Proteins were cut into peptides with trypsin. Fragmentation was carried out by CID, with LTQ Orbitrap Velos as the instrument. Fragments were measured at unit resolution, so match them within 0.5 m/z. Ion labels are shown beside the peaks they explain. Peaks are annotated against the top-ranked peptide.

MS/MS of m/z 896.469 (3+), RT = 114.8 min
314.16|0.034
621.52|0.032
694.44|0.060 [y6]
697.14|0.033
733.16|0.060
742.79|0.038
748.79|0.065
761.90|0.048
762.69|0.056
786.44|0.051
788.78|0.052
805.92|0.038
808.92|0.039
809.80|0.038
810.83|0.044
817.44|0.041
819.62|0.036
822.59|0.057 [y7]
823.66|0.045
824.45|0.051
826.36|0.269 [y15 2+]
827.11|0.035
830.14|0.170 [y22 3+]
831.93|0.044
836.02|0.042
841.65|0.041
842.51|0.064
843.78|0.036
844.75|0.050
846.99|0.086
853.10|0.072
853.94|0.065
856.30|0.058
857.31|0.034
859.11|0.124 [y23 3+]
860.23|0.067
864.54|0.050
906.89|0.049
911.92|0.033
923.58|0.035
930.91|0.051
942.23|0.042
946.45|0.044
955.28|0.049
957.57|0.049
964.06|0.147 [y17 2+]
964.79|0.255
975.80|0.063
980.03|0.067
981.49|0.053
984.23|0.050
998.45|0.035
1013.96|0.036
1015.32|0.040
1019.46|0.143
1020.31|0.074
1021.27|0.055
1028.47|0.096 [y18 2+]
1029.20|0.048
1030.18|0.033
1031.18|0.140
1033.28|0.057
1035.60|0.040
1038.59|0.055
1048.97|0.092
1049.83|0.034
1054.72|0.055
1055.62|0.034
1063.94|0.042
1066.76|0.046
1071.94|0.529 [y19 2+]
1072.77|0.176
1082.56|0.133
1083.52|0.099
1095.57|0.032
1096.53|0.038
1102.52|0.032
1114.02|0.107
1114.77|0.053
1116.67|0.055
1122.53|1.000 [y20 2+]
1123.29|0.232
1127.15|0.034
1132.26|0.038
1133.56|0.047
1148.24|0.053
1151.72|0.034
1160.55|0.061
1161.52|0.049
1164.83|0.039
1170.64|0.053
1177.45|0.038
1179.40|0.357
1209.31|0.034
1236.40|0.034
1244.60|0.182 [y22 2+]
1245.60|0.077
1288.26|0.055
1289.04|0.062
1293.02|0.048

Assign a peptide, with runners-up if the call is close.
* LSMITSQYLGETAKNVEKTFEVAK (0.99)